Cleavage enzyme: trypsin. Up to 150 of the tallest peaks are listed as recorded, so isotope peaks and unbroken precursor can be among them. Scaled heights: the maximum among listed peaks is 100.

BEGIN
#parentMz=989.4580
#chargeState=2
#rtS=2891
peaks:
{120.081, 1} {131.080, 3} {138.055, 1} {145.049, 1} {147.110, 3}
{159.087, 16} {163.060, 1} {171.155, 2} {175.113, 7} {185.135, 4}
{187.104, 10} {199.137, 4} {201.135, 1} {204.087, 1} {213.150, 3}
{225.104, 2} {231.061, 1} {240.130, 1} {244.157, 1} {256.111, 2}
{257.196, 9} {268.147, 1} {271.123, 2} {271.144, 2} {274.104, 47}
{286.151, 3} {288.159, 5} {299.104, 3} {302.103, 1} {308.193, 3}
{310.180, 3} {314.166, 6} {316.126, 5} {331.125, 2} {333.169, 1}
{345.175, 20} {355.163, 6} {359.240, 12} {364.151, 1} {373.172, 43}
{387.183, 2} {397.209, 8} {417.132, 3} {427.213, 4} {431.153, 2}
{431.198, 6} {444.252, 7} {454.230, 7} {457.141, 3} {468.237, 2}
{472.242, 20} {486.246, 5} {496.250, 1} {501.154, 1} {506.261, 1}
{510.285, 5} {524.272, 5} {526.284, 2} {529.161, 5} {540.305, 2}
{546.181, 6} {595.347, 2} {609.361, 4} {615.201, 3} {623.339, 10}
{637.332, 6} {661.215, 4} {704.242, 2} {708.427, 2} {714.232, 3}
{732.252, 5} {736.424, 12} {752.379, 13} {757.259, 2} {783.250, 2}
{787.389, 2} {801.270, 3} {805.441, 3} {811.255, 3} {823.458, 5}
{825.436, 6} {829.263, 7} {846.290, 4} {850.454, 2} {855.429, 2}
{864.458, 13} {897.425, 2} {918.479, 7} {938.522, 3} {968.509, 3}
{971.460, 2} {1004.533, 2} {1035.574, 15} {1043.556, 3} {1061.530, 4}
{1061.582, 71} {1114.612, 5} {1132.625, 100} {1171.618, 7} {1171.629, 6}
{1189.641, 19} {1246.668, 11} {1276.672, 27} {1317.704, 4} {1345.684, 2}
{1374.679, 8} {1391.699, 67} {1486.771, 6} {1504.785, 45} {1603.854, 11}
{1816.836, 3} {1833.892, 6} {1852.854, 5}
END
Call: WEDDDANPPLSEVISYK (very strong)
Modified residues: none
Molecular formula: C88H128N20O32
Monoisotopic mass: 1976.9004 Da
Error: +0.6 ppm
Cleavages seen: 14 of 16
Residues whose order the peaks leave open: W1-E2, S11-E12
Peak identities:
147.110 → y1+
310.180 → y2+
316.126 → b2+
397.209 → y3+
431.153 → b3+
510.285 → y4+
524.272 → PPLSE internal
526.284 → PLSEV internal
546.181 → b4+
609.361 → y5+
623.339 → PPLSEV internal
661.215 → b5+
714.232 → b6-H2O+
732.252 → b6+
825.436 → y7+
829.263 → b7-NH3+
846.290 → b7+
938.522 → y8+
1035.574 → y9+
1114.612 → y10-H2O+
1132.625 → y10+
1246.668 → y11+
1317.704 → y12+